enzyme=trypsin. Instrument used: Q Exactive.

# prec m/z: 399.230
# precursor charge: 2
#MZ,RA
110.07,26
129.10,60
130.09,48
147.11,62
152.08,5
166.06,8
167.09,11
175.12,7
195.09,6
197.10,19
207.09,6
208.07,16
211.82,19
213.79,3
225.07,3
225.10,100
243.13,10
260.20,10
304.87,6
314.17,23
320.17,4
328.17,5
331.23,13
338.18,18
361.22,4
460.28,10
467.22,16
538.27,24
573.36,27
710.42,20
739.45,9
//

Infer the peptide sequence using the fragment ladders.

The precursor appears at m/z 399.230 with charge 2+; its neutral mass is 796.445 Da.

Here is the y series, read from the C-terminus and starting from water plus a proton (19.018):
y1 147.11: +128.09 = K
y2 260.20: +113.09 = L/I
y3 331.23: +71.03 = A
y4 460.28: +129.05 = E
y5 573.36: +113.08 = L/I
y6 710.42: +137.06 = H
From the end of the y ladder to the whole peptide (MH+): 87.03 = S

b-ion series, N-terminus onward, starting at 1.007 (a proton):
b2 225.10: +224.09 = perhaps H + S (order unknown)
b3 338.18: +113.08 = L/I
b4 467.22: +129.04 = E
b5 538.27: +71.05 = A
Delta mass, final b ion to full peptide (MH+ minus water): 241.17 = perhaps K + L/I (order unknown)

Sequence matched: SHIEALK (theoretical mass 796.444 Da). The ladders do not distinguish L from I.

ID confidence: 99%
Fragment ions:
110.07 imm H
129.10 y1-H2O
130.09 y1-NH3
147.11 y1
197.10 a2
207.09 b2-H2O
225.10 b2
243.13 int IE
260.20 y2
314.17 int IEA
320.17 b3-H2O
331.23 y3
338.18 b3
460.28 y4
467.22 b4
538.27 b5
573.36 y5
710.42 y6